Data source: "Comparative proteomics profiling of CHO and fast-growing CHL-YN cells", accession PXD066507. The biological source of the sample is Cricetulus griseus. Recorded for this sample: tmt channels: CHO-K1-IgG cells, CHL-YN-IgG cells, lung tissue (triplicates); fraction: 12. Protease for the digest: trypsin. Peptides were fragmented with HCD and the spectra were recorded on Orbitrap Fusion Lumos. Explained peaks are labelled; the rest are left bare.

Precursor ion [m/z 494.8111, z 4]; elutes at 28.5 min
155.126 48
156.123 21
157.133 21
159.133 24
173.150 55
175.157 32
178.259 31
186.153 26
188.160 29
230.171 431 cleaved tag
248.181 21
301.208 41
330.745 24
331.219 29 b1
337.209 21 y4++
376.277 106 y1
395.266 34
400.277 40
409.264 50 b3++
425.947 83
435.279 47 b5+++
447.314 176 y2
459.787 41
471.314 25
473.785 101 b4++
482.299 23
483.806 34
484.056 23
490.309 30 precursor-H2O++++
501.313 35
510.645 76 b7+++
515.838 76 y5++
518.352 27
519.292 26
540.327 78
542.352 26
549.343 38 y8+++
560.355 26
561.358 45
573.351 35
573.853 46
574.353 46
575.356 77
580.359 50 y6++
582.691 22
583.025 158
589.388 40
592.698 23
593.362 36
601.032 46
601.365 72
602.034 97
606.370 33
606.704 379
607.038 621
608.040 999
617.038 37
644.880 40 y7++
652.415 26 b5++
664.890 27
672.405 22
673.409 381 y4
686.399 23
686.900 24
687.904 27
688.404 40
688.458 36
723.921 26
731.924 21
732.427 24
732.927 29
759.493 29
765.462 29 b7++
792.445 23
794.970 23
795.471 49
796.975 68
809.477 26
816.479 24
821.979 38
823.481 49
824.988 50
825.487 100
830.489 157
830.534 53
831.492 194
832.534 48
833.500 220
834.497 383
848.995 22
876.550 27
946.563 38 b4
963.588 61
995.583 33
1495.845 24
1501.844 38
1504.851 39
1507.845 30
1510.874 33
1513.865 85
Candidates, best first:
1. (+229.16)-TK(+229.16)EEK(+229.16)PEAK(+229.16), 99%
Precursor mass error: +1.4 ppm
Intensity explained: 23%
Cleavages seen: 7 of 8
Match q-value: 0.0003
Stretches of unproven order: P6-E7